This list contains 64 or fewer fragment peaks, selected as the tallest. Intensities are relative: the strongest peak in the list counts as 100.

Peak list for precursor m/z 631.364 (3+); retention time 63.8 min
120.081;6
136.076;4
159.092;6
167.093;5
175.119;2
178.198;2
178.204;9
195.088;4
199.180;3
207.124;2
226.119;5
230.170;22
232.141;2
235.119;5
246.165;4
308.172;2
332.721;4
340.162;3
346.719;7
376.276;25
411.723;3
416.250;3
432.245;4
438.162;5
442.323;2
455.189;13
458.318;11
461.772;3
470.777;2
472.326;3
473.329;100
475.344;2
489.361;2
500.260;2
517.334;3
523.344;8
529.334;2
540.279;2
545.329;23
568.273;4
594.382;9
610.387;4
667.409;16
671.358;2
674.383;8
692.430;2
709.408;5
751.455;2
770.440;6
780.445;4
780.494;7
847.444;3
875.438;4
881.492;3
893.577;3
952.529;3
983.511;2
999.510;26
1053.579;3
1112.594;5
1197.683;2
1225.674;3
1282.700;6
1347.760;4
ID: (tmt)-W(ox)LPQNDLLGHPK(tmt)
Probability: 55%
Next best: (tmt)-W(ox)IPQNDLLGHPK(tmt) - 20%
Leucine and isoleucine cannot be told apart here.
Neutral mass: 1891.070 Da
Peaks accounted for for the first candidate: 159.092: Imm-W; 167.093: internal-GH-CO; 195.088: internal-GH; 207.124: internal-HP-CO; 226.119: internal-PQ; 230.170: tag ion; 235.119: internal-HP; 308.172: internal-LGH; 340.162: internal-PQN; 376.276: y1; 432.245: b1; 455.189: internal-PQND; 473.329: y2; 517.334: a2; 545.329: b2; 568.273: internal-PQNDL; 610.387: y3; 667.409: y4; 674.383: y10++; 770.440: b4; 780.494: y5; 893.577: y6; 999.510: b6; 1112.594: b7; 1197.683: a8; 1225.674: b8; 1282.700: b9; 1347.760: y10

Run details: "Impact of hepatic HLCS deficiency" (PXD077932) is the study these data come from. Organism(s): Mus musculus. The sample: run type: fraction series; material: liver; genotype: Hlcs floxed; time: 24 h fasted; tmt mix: eGFP-injected control and iCre-injected Hlcs liver knockout; fraction: 5. Peptides were produced with trypsin as the protease. Fragmentation was carried out by HCD, with Orbitrap Fusion Lumos as the instrument.